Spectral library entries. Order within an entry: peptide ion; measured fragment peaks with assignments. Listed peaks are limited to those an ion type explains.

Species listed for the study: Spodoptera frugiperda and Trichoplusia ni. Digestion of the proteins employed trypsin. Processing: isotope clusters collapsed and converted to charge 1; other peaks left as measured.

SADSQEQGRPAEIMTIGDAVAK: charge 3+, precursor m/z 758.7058
129.103	30	y1-H2O
130.087	16	y1-NH3
131.082	100	a2
141.102	17	int(PA-CO)
147.113	33	y1
159.077	75	b2
169.097	25	int(PA)
171.113	11	int(IG)
175.072	7	int(DS-CO)
187.072	5	int(AD)
187.144	8	int(TI-CO)
200.140	9	y2-H2O
201.124	11	y2-NH3
203.067	16	int(DS)
215.139	11	int(TI)
216.098	13	int(SQ)
218.150	49	y2
244.093	9	int(GDA)
256.093	6	b3-H2O
274.103	41	b3
286.140	8	int(IGD)
298.140	35	int(PAE)
317.218	21	y3
343.160	6	int(GDAV)
357.177	6	int(IGDA)
361.135	9	b4
387.189	5	int(TIGD)
388.256	25	y4
411.225	9	int(PAEI)
560.305	39	y6
673.390	20	y7
774.437	31	y8
905.471	27	y9
959.418	16	b9
1001.013	6	y19^2
1256.549	24	b12
1315.682	8	y13
1528.817	25	y15
1656.875	21	y16
1785.917	33	y17
1896.950	8	y18-NH3
1913.979	11	y18
2116.035	23	y20
Assignment confidence: 0.99

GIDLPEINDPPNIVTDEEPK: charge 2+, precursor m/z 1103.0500
129.102	7	y1-H2O
143.118	12	a2
147.113	3	y1
171.113	16	b2
199.108	9	int(PE-CO)
201.124	5	int(VT)
211.144	1	int(LP)
212.103	3	int(PN)
217.082	1	int(TD)
226.155	4	y2-H2O
227.103	32	int(PE)
228.134	2	int(IN)
229.119	2	int(ID)
244.166	19	y2
286.140	56	b3
309.156	4	int(PPN)
325.188	2	int(PNI)
340.186	15	int(LPE)
343.160	5	int(IND)
355.200	6	y3-H2O
371.229	7	a4
399.223	6	b4
422.241	9	int(PPNI)
454.232	5	int(PEIN)
484.239	1	y4-H2O
502.252	5	y4
521.309	8	int(PPNIV)
569.257	32	int(PEIND)
607.305	3	b6-H2O
617.279	4	y5
622.354	2	int(PPNIVT)
625.320	6	b6
718.323	13	y6
817.392	9	y7
930.475	2	y8
967.471	3	b9
1044.524	4	y9
1141.570	10	y10
1220.614	6	y11-H2O
1238.627	100	y11
1353.657	7	y12
1467.701	8	y13
1806.885	4	y16
Assignment confidence: 0.99

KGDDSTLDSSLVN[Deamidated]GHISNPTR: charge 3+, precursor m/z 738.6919
110.072	33	imm. H
167.093	2	int(GH-CO)
169.097	2	b2-NH3
175.119	14	y1
186.124	5	b2
187.144	4	int(TL-CO)
195.088	9	int(GH)
197.128	9	int(TL-H2O)
199.108	2	int(PT)
201.123	3	int(SL)
212.103	10	int(NP)
215.139	11	int(TL)
223.155	4	int(HI-CO)
229.118	4	int(LD)
251.150	4	int(HI)
301.151	5	b3
310.114	9	int(N[Deamidated]GH)
356.193	4	y3-NH3
373.220	13	y3
395.205	3	int(GHIS)
416.177	7	b4
423.199	4	int(N[Deamidated]GHI)
487.263	8	y4
574.295	43	y5
586.247	4	b6-H2O
604.254	5	b6
687.379	29	y6
717.341	9	b7
824.438	16	y7
832.368	19	b8
881.460	41	y8
901.388	9	b9-H2O
919.398	3	b9
979.462	7	y9-NH3
988.419	21	b10-H2O
996.486	100	y9
1006.432	20	b10
1091.521	4	a11
1095.555	35	y10
1119.516	15	b11
1208.641	4	y11
1218.578	7	b12
1333.617	3	b13
1382.704	4	y13
2214.059	7	precursor
Assignment confidence: 0.99